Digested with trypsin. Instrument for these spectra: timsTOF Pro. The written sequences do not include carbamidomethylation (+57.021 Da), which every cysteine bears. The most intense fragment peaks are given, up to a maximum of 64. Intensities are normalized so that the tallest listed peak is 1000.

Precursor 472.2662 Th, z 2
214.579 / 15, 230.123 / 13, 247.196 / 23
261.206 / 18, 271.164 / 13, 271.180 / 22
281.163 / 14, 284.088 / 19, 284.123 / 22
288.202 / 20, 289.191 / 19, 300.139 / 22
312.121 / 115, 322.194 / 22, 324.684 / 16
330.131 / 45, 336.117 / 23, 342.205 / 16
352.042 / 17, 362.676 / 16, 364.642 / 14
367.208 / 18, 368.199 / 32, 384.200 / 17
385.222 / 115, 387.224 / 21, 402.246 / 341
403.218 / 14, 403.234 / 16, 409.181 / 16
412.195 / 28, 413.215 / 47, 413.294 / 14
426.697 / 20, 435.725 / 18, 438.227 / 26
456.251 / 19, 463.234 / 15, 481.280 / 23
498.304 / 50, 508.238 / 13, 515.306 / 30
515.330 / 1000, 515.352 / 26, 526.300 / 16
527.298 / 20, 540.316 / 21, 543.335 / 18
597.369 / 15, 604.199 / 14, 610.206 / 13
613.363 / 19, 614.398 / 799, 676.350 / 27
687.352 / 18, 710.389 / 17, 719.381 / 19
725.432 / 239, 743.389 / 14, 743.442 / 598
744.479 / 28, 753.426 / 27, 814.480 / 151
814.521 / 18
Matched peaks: y4 at 515.33, y5 at 614.40, y6 at 743.44, y3 at 402.25, y6-H2O at 725.43, y7 at 814.48, b3-H2O at 312.12, y3-NH3 at 385.22, y4-NH3 at 498.30, b3 at 330.13, y2-NH3 at 271.18, y2 at 288.20, internal-EVI at 342.21, y5-NH3 at 597.37
Hits:
1. EAEVINLR: 99%
Elemental formula: C40H70N12O14; Error: +4.7 ppm; Share of listed intensity explained: 78%; Cleavages seen: 6 of 7; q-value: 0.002; Precursor neutral mass: 942.518 Da